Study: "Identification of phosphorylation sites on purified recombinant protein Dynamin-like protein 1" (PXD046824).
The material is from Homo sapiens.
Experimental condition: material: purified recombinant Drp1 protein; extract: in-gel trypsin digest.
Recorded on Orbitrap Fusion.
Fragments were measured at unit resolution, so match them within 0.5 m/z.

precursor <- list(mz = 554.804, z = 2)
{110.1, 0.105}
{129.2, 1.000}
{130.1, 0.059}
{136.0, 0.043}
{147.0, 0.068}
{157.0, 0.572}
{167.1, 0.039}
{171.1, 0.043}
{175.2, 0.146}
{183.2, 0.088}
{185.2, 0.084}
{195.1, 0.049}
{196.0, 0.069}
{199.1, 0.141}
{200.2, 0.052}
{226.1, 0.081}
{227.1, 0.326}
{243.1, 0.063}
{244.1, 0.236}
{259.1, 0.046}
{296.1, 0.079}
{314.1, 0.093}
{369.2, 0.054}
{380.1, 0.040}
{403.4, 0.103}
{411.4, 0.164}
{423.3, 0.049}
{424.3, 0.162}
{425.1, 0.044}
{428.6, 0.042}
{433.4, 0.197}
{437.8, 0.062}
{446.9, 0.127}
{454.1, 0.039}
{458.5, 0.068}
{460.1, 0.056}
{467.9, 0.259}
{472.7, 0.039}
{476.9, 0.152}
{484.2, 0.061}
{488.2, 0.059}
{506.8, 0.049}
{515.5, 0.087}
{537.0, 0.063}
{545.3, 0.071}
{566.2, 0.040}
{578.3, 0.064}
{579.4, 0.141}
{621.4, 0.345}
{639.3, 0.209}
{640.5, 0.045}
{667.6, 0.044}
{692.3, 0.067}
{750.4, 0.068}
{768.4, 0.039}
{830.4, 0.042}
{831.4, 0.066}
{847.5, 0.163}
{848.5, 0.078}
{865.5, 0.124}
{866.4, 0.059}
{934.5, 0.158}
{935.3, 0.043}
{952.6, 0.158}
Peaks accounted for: y1 +R = 175.2, b6 = 639.3, b9 +S(ph)AG = 934.5, b9^2+ = 467.9, y1-18 = 157.0, y5-17 = 566.2, b3-17 = 296.1, b6-18 = 621.4, b6 isotope = 640.5
Match: KIARGLS(ph)AGR, more likely than not, 75%